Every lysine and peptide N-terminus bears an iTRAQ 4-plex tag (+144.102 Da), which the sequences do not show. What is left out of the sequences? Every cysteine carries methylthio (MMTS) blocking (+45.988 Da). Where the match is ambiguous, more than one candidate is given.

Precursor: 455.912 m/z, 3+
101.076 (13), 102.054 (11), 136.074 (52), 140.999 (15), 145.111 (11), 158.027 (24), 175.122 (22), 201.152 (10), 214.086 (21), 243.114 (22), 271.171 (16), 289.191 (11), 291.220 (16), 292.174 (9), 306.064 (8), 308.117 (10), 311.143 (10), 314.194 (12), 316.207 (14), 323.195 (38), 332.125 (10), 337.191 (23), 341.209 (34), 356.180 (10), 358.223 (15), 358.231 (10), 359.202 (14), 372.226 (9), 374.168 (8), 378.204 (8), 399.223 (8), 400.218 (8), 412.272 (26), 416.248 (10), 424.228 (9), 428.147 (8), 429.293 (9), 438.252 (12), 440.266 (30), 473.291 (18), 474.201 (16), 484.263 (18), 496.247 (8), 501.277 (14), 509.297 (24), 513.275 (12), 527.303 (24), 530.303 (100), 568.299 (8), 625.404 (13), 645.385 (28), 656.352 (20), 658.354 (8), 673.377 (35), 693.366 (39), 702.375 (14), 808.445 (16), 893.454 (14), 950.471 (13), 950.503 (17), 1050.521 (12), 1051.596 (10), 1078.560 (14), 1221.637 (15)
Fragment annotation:
175.12  y1
473.29  y4
530.30  y5
693.37  y6
358.23  b2
673.38  b5
337.19  b5(2+)
893.45  b7
950.47  b8
1078.56  b9
271.17  y2-17
513.28  y5-17
496.25  y9-17(2+)
341.21  b2-17
440.27  b3-17
527.30  b4-17
656.35  b5-17
102.05  immonium E
136.07  immonium Y
145.11  tag ion
Top candidate: GRVSEYGGQLR (0.99)
Modified residues: only the fixed ones
Elemental formula: C55[13C]3H96N19[15N]O18
Protein match: Small ribosomal subunit protein uS4 (rpsD, B5EM98)
Order taken from the database: G1-R2, V3-E5

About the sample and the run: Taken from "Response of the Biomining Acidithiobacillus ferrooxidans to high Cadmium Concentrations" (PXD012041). Taxon: Acidithiobacillus ferrooxidans ATCC 53993. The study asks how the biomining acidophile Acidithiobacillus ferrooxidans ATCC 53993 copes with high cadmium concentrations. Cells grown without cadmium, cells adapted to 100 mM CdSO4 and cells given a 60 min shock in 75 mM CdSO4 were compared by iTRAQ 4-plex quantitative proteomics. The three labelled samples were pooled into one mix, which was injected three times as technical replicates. Experimental condition: strain: ATCC 53993; material: cells; itraq mix: control (114), adapted to 100 mM CdSO4 (115), 60 min shock in 75 mM CdSO4 (116). Peptides were produced with trypsin as the protease. The peptides were measured on TripleTOF 5600.